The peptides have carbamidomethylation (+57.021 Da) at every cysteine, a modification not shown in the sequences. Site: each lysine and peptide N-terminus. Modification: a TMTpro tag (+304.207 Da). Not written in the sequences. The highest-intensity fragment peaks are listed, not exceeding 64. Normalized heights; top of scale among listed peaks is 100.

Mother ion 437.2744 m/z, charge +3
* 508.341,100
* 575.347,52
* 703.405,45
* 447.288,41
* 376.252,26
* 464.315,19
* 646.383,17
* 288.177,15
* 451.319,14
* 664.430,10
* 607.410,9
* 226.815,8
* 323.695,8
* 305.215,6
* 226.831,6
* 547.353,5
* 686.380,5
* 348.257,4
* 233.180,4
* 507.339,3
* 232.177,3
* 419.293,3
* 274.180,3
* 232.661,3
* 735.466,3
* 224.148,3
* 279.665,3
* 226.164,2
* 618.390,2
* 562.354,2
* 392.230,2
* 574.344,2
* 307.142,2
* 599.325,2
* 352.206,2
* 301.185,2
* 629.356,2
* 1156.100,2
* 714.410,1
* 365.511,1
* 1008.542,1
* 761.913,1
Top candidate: AAQAGVGK
ID confidence: very strong
Modifications: only the fixed ones; Elemental formula: C45[13C]14H102N12[15N]4O16; Monoisotopic mass: 1308.8011 Da; Precursor mass error: +0.2 ppm; Share of listed intensity explained: 78%; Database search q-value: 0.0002; Observed mass: 1308.801 Da
Fragment matches: {"y1": 451.319, "y1++": 226.164, "y2": 508.341, "y3": 607.410, "y4": 664.430, "y5": 735.466, "b1": 376.252, "b2": 447.288, "b3": 575.347, "b4": 646.383, "b5": 703.405, "b4-NH3": 629.356, "b5-NH3": 686.380, "a1": 348.257, "a2": 419.293, "a3": 547.353, "a4": 618.390, "intact tag": 305.215}

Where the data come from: The digestion used trypsin. Mass spectrometer: Orbitrap Fusion Lumos.